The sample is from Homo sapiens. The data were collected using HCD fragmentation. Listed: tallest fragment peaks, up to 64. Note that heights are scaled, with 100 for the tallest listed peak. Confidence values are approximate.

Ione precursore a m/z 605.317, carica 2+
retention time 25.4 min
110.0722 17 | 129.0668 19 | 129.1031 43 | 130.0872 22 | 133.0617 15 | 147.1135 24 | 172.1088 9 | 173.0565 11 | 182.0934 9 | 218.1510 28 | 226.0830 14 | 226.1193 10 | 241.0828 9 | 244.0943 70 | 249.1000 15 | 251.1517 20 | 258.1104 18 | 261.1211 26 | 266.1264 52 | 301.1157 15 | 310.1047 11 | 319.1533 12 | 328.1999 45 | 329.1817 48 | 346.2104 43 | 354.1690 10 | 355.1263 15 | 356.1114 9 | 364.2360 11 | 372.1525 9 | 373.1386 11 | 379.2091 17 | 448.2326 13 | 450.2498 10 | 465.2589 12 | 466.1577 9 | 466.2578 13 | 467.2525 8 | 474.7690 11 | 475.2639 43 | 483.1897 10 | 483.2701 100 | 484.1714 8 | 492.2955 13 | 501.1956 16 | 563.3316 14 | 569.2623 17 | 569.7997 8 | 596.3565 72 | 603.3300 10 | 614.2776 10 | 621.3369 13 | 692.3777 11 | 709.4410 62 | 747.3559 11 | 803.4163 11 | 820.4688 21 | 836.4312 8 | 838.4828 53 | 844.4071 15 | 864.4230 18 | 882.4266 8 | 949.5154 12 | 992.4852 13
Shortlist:
#1 AGDQELLHQAK: 0.99
PTMs: none | Elemental formula: C51H84N16O18 | Protein: Synapse-associated protein 1 (SYAP1, Q96A49) | Position in protein: 45-55 | Species: Homo sapiens | Measured neutral mass: 1208.619 Da | Stretches of unproven order: none
Fragment ions: y(4) (483.2701), y(5) (596.3565), b(3) (244.0943), y(6) (709.4410), y(7) (838.4828), HQ internal (266.1264), y(3)-NH3 (329.1817), y(3)-H2O (328.1999), y(1)-H2O (129.1031), y(3) (346.2104), y(8)-NH3 2+ (475.2639), y(2) (218.1510), y(1) (147.1135), y(1)-NH3 (130.0872), y(7)-H2O (820.4688), LH internal (251.1517), b(2) (129.0668), b(8) (864.4230), QE internal (258.1104), LHQ internal (379.2091), imm H (110.0722), b(5) (501.1956), GDQ internal (301.1157), b(4)-NH3 (355.1263), b(3)-H2O (226.0830), b(9) (992.4852), LLHQ internal (492.2955), y(8)-NH3 (949.5154), y(4)-H2O (465.2589), DQE internal (373.1386), GD internal (173.0565), LLH internal (364.2360), y(8)-H2O 2+ (474.7690), b(5)-H2O (483.1897), LHQA internal (450.2498), b(6) (614.2776), b(4) (372.1525), b(5)-NH3 (484.1714), a(8) (836.4312), y(10) 2+ (569.7997)